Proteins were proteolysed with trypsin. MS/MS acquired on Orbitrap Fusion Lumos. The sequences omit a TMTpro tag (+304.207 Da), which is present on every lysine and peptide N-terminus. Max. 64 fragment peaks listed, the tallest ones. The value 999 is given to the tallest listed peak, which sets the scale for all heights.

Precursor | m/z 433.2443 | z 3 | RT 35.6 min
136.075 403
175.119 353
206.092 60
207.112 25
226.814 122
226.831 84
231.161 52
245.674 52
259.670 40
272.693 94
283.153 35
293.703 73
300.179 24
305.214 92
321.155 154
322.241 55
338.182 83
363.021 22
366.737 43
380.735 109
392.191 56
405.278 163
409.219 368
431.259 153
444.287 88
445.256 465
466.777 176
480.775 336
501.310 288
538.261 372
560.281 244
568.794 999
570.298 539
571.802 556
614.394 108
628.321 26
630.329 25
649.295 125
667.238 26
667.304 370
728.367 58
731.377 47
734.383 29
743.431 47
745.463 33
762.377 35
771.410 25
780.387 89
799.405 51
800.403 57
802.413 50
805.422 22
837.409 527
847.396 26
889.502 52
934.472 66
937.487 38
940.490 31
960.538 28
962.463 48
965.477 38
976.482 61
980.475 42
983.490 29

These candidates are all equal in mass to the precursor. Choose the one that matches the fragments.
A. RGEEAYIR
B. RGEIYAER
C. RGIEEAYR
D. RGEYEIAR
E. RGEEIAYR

C

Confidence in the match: almost certain
Fragment annotation: 136.075 is immonium Y; 175.119 is y1; 231.161 is b1²⁺; 259.670 is b2²⁺; 305.214 is tag ion; 321.155 is y2-NH3; 338.182 is y2; 380.735 is b4²⁺; 392.191 is y3-NH3; 409.219 is y3; 445.256 is b5²⁺; 480.775 is b6²⁺; 501.310 is b2-NH3; 538.261 is y4; 614.394 is b3-NH3; 649.295 is y5-H2O; 667.304 is y5; 743.431 is b4-NH3; 762.377 is y6-H2O; 780.387 is y6; 837.409 is y7; 889.502 is b5; 960.538 is b6